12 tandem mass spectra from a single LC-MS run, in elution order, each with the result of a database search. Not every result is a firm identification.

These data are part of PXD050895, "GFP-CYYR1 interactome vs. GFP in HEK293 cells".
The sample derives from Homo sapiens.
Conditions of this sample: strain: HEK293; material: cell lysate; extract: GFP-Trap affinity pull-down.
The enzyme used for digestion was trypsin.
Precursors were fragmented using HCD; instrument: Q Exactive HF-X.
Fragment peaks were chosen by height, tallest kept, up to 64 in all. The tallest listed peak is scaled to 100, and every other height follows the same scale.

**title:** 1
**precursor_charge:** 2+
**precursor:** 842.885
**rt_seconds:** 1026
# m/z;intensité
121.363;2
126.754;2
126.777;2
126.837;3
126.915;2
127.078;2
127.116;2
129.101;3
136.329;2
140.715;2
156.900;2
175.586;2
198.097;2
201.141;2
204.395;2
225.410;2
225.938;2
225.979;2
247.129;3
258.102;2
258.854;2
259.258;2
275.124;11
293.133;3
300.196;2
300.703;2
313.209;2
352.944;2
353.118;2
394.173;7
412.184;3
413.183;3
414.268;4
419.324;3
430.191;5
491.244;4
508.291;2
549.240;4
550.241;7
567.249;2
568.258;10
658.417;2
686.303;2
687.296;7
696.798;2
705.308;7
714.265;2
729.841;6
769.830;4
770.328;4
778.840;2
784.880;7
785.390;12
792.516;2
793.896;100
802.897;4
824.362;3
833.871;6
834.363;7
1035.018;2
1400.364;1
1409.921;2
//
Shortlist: no peptide assigned

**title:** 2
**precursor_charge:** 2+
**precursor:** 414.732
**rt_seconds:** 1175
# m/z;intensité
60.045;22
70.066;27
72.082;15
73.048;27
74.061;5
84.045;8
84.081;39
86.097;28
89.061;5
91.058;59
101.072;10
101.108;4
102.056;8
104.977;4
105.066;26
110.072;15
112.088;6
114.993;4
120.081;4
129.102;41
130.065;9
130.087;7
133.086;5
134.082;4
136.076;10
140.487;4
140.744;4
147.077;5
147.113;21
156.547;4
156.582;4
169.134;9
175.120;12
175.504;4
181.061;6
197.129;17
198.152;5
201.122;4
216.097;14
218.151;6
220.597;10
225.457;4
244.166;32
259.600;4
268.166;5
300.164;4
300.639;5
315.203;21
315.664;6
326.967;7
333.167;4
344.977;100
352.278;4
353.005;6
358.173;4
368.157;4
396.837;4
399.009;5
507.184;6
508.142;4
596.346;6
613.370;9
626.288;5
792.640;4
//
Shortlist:
#1 TNGLQPAK (uncertain)
Fragment matches: [(70.066, "imm(P)"), (74.061, "a1"), (84.045, "imm(Q-17)"), (84.081, "imm(K-17)"), (86.097, "imm(L/I)"), (101.072, "imm(Q)"), (101.108, "imm(K)"), (129.102, "y1-18"), (130.087, "y1-17"), (147.113, "y1"), (201.122, "y2-17"), (216.097, "b2"), (218.151, "y2"), (315.203, "y3"), (596.346, "y6-17"), (613.370, "y6")]

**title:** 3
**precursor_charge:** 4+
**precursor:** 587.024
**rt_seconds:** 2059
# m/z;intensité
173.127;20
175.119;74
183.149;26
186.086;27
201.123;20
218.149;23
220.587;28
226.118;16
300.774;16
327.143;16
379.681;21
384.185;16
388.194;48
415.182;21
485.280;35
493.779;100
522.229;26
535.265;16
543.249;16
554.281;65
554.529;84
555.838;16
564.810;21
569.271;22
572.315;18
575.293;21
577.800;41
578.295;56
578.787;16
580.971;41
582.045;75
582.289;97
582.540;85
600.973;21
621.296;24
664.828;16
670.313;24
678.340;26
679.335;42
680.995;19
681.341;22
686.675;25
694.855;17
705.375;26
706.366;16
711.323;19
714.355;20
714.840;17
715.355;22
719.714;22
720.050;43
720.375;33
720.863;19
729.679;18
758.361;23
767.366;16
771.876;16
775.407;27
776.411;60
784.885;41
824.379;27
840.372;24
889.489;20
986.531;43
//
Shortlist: unidentified

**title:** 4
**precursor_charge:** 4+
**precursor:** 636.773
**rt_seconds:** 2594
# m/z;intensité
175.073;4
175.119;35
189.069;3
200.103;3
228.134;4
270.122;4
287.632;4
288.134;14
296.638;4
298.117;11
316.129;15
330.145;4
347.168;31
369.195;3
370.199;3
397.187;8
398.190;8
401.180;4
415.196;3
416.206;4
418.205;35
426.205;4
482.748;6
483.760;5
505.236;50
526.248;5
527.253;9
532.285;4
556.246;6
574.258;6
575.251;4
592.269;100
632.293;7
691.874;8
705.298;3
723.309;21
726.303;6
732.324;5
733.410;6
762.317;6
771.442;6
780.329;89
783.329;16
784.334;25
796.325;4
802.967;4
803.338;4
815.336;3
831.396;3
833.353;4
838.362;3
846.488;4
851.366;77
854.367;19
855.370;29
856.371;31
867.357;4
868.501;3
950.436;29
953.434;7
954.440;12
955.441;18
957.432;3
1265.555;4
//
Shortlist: none found

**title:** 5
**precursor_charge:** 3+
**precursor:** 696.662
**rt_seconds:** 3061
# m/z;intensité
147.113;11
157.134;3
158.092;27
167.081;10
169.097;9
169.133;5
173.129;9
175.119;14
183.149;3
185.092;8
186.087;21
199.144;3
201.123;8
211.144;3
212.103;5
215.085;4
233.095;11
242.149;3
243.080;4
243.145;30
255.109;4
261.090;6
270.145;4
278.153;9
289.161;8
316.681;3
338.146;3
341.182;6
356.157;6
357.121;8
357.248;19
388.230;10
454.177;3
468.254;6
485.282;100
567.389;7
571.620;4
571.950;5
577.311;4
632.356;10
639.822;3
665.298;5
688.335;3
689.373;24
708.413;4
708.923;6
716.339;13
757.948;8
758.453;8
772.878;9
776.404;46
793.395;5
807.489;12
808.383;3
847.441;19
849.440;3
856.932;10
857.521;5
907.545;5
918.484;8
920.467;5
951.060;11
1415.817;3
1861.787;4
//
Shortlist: unknown

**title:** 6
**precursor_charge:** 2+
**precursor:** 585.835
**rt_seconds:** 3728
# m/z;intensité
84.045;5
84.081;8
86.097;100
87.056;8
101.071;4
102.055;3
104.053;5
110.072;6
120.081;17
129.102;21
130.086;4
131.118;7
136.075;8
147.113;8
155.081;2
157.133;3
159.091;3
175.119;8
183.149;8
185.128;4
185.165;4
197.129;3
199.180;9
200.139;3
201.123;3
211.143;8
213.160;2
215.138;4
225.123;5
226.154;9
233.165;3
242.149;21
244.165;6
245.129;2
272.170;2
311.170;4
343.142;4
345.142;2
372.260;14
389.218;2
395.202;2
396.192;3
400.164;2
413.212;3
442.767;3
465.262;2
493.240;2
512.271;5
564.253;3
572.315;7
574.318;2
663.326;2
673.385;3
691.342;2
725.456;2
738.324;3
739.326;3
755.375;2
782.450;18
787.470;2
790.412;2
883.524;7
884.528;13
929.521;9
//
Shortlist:
#1 LQFPLPTAQR (uncertain)
Fragment matches: [(84.045, "imm(Q-17)"), (86.097, "imm(L/I)"), (101.071, "imm(Q)"), (120.081, "imm(F)"), (175.119, "y1"), (183.149, "internal PL-28"), (211.143, "internal PL"), (225.123, "b2-17"), (242.149, "b2"), (245.129, "internal FP"), (389.218, "b3"), (465.262, "y8^2"), (572.315, "y5"), (782.450, "y7"), (929.521, "y8")]

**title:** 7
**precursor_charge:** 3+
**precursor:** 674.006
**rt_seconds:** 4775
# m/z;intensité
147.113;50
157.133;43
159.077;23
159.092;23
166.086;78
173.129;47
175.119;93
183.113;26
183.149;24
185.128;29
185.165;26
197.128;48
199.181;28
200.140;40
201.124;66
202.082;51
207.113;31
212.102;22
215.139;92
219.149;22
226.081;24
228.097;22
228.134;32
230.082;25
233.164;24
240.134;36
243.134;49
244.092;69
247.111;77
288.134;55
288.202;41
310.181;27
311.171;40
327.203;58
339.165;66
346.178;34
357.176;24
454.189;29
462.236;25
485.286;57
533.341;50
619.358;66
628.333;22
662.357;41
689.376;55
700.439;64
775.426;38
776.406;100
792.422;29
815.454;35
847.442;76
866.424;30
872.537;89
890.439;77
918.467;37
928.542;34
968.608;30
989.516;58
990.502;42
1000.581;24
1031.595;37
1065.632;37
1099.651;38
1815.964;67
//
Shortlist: unknown

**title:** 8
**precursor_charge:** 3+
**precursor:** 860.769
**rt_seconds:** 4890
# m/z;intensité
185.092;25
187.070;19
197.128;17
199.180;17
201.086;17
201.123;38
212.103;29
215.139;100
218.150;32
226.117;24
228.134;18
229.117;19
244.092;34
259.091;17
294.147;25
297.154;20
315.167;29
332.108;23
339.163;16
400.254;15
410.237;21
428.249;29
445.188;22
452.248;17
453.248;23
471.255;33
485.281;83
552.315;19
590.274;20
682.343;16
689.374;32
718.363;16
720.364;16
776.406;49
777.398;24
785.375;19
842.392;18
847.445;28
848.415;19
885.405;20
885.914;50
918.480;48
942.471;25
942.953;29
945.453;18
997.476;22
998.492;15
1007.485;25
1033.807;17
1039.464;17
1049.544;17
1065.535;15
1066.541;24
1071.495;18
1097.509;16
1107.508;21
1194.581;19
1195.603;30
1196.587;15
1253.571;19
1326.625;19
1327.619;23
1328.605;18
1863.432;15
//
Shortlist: none found

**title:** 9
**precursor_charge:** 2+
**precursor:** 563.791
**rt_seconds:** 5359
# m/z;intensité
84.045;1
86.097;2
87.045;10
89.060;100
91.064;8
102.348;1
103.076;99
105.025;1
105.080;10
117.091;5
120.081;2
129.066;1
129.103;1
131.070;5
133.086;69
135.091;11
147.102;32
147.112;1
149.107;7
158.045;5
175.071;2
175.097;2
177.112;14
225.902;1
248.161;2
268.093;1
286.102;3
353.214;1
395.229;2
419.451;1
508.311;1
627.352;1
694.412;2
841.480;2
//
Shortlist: not identified

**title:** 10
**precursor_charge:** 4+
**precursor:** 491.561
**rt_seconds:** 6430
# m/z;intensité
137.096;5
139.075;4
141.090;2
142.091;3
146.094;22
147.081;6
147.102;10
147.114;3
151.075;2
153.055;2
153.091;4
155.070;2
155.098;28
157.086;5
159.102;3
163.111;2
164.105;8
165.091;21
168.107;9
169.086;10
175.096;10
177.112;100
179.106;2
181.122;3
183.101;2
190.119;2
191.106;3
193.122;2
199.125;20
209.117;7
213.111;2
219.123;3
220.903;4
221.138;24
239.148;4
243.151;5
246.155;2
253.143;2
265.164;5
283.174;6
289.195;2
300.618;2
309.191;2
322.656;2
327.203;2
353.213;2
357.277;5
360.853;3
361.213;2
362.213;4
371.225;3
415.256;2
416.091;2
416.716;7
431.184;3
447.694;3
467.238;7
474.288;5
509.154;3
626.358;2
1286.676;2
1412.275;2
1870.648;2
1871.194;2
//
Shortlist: unknown

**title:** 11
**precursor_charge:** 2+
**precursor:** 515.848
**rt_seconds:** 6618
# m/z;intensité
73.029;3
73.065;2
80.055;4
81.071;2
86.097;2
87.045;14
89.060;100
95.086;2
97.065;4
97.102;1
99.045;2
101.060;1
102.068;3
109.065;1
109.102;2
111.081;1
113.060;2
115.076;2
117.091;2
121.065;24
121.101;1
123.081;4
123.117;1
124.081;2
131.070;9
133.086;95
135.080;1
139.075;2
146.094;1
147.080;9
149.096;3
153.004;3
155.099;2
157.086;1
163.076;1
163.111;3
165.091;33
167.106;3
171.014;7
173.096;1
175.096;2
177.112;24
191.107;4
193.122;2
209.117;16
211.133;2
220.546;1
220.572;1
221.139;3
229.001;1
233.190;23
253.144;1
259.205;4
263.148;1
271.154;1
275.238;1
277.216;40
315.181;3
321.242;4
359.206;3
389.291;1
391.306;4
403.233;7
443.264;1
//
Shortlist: no reliable match

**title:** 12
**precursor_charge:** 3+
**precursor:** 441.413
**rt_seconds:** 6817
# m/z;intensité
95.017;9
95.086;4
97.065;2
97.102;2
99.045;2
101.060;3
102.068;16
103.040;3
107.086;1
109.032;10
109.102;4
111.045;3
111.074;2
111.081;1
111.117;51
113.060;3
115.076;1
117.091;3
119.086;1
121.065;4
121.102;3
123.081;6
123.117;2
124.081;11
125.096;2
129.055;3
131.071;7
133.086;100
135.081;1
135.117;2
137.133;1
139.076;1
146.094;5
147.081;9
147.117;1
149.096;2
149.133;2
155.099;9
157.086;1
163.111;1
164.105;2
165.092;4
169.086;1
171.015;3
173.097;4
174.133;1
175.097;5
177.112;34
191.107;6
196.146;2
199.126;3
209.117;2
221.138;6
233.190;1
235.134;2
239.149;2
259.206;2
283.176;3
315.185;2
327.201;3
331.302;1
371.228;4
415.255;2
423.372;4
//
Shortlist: no confident match